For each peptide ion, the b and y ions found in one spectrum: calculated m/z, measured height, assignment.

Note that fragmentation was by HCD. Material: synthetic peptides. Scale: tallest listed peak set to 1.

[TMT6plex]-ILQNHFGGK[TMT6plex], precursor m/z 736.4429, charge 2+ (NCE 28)
  [1129.632 0.640] <y8>
  [1039.589 0.080] <b7>
  [1016.547 0.450] <y7>
  [982.567 0.340] <b6>
  [888.489 0.540] <y6>
  [835.499 0.600] <b5>
  [774.446 0.640] <y5>
  [698.440 0.570] <b4>
  [637.387 1.000] <y4>
  [584.397 0.550] <b3>
  [565.319 0.560] <y8++>
  [490.319 0.890] <y3>
  [456.338 0.630] <b2>
  [444.748 0.090] <y6++>
  [433.297 0.180] <y2>
  [376.276 0.330] <y1>
  [343.254 0.930] <b1>

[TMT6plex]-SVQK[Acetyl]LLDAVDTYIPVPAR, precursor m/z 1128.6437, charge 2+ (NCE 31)
  [1542.853 0.180] <y14>
  [1429.769 0.270] <y13>
  [1340.762 0.150] <b10>
  [1225.735 0.160] <b9>
  [1201.658 0.490] <y11>
  [1055.630 0.640] <b7>
  [1031.552 0.240] <y9>
  [940.603 0.280] <b6>
  [916.525 0.870] <y8>
  [827.519 0.720] <b5>
  [714.435 0.630] <b4>
  [544.329 0.630] <b3>
  [539.330 1.000] <y5>
  [416.271 0.550] <b2>
  [343.209 0.440] <y3>
  [317.202 0.570] <b1>
  [175.119 0.300] <y1>

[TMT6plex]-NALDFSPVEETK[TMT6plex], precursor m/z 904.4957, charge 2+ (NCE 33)
  [1464.778 0.020] <y11>
  [1393.741 0.030] <y10>
  [1331.668 0.030] <b10>
  [1280.657 0.080] <y9>
  [1202.625 0.040] <b9>
  [1165.630 0.200] <y8>
  [1073.583 0.040] <b8>
  [1018.562 0.150] <y7>
  [931.530 0.380] <y6>
  [877.462 0.320] <b6>
  [834.477 0.030] <y5>
  [790.430 0.250] <b5>
  [735.409 0.140] <y4>
  [643.361 1.000] <b4>
  [606.366 0.240] <y3>
  [528.334 0.340] <b3>
  [477.323 0.390] <y2>
  [415.250 0.550] <b2>
  [376.276 0.360] <y1>
  [344.213 0.440] <b1>